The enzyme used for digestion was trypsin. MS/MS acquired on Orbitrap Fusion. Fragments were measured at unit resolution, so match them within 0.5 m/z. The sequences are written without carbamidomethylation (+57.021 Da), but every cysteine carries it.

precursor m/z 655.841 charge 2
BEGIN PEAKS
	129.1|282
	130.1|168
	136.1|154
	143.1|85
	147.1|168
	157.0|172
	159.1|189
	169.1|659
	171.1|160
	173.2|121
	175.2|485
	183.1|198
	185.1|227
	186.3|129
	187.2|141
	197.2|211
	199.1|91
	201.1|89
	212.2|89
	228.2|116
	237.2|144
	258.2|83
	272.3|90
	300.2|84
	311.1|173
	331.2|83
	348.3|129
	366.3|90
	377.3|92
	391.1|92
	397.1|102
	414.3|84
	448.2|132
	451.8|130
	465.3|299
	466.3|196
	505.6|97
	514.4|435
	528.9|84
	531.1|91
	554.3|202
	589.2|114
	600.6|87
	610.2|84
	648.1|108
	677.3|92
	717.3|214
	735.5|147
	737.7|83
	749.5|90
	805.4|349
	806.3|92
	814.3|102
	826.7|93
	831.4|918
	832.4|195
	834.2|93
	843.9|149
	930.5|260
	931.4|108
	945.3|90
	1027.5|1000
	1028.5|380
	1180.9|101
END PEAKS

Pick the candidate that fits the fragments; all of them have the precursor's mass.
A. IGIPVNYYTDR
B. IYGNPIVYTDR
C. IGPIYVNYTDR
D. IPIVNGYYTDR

The answer is A. Ion types: b and y; matched: 10 for A, 4 for B, 6 for C and 4 for D.

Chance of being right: 0.99
Ions assigned:
- y1, 175.2
- y3, 391.1
- y4, 554.3
- y5, 717.3
- y6, 831.4
- y7, 930.5
- y8, 1027.5
- y8 2+, 514.4
- b2, 171.1
- y1-H2O, 157.0
- y6-NH3, 814.3
- a2, 143.1
- imm(Y), 136.1
- y6 13C, 832.4
- y7 13C, 931.4
- y8 13C, 1028.5